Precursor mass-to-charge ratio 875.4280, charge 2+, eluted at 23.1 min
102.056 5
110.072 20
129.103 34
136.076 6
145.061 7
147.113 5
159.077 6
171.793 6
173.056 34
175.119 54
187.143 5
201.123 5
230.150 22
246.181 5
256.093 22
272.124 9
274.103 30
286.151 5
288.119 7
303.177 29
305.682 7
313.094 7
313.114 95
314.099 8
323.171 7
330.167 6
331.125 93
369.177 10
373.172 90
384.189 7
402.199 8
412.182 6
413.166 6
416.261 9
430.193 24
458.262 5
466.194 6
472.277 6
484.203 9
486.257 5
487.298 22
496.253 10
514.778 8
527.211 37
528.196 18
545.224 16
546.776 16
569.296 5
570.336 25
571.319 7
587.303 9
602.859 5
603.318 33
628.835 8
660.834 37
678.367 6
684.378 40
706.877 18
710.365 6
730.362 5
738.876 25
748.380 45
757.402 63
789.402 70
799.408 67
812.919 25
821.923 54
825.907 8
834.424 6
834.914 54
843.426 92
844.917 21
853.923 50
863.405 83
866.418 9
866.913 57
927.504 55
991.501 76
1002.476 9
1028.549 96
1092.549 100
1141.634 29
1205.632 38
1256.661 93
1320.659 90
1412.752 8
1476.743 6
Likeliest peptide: [Carbamyl]-ETGVDLTKDNM[Oxidation]ALQR
Confidence: fairly confident
Other possibilities: none in contention
Modified residues: carbamylation on the N-terminus and oxidation on M11 | Elemental formula: C70H120N22O28S | Theoretical neutral mass: 1748.8363 Da | Explained intensity: 82% | Cleavages seen: 13 of 14 | Source protein: Stress-70 protein, mitochondrial (Hspa9, P38647) | Protein positions: 293-307 | Organism: Mus musculus | Measured neutral mass: 1748.841 Da | Residues the ladder does not order: N10-M11
Fragment assignments: y1+ +R at 175.119, y2+ +Q at 303.177, y3+ +L at 416.261, y4+ +A at 487.298, y6+ +NM[Oxidation] at 748.380, y7+ +D at 863.405, y8+ +K at 991.501, y8++ at 496.253, y9+ +T at 1092.549, y9++ at 546.776, y10+ +L at 1205.632, y10++ at 603.318, y11+ +D at 1320.659, y11++ at 660.834, y12++ +V at 710.365, y13+ +G at 1476.743, y13++ at 738.876, y14++ +T at 789.402, b1+ +[Carbamyl]-E at 173.056, b2+ +T at 274.103, b3+ +G at 331.125, b4+ +V at 430.193, b5+ +D at 545.224, b9+ at 1002.476, y2-NH3+ at 286.151, y5-CH4SO+ at 570.336, y6-CH4SO+ at 684.378, y7-CH4SO+ at 799.408, y8-CH4SO+ at 927.504, y9-CH4SO+ at 1028.549, y9-CH4SO++ at 514.778, y10-CH4SO+ at 1141.634, y10-CH4SO++ at 571.319, y11-CH4SO+ at 1256.661, y11-CH4SO++ at 628.835, y12-CH4SO++ at 678.367, y13-CH4SO+ at 1412.752, y13-CH4SO++ at 706.877, y13-NH3++ at 730.362, y14-CH4SO++ at 757.402, b2-H2O+ at 256.093, b3-H2O+ at 313.114, b4-H2O+ at 412.182, b5-H2O+ at 527.211, a1+ at 145.061, a4+ at 402.199, p-CH4SO++ at 843.426, p-H2O++ at 866.418, p-NH3++ at 866.913, internal TG at 159.077, internal TK at 230.150, internal GVD at 272.124, internal DLT at 330.167, internal TGVD at 373.172, internal DLTK at 458.262, imm E at 102.056

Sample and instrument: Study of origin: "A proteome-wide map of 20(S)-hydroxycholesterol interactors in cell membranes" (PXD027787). Material from Mus musculus was analysed. Sample conditions: strain: NIH3T3; material: cell lysate; extract: biotinylated 20(S)-hydroxycholesterol probe pulldown. Proteins were proteolysed with trypsin. Fragmentation was carried out by HCD.